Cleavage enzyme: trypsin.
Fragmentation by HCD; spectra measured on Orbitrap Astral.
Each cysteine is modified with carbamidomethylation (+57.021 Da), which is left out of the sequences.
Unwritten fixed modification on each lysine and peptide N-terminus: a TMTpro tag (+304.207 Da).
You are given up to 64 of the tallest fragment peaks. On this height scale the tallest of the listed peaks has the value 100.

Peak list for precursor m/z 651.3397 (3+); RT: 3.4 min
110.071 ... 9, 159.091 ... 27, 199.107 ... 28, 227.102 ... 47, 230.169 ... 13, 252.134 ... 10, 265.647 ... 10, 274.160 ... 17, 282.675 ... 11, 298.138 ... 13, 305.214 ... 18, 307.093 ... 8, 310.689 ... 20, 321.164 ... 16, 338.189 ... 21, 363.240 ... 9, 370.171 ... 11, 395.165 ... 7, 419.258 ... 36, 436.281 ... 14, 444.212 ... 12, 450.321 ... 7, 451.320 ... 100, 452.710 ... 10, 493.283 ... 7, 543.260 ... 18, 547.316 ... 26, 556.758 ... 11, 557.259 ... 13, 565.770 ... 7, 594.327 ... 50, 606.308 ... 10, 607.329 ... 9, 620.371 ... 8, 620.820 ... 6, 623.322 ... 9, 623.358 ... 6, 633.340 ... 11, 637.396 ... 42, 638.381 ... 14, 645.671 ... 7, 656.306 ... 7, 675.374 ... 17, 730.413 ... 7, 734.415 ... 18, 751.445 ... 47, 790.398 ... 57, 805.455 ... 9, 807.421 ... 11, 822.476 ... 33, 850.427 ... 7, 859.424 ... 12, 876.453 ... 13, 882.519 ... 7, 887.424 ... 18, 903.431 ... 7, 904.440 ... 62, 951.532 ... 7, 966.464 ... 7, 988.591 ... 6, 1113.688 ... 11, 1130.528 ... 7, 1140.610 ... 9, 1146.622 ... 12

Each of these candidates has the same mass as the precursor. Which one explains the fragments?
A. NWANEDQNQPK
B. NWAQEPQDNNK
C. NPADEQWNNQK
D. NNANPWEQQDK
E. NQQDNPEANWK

The peptide is NQQDNPEANWK (E). The counts of b and y ions that match are 2 for A, 2 for B, 2 for C, 3 for D and 11 for E.

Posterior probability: 99%
Annotated peaks:
159.091 imm. W
199.107 int PE-CO
227.102 int PE
298.138 int PEA
305.214 intact tag
310.689 y2-NH3²⁺
419.258 b1
451.320 y1
547.316 b2
620.371 y2-NH3
637.396 y2
645.671 prec-NH3³⁺
675.374 b3
734.415 y3-NH3
751.445 y3
790.398 b4
805.455 y4-NH3
822.476 y4
876.453 a5
887.424 b5-NH3
904.440 b5
951.532 y5
1130.528 b7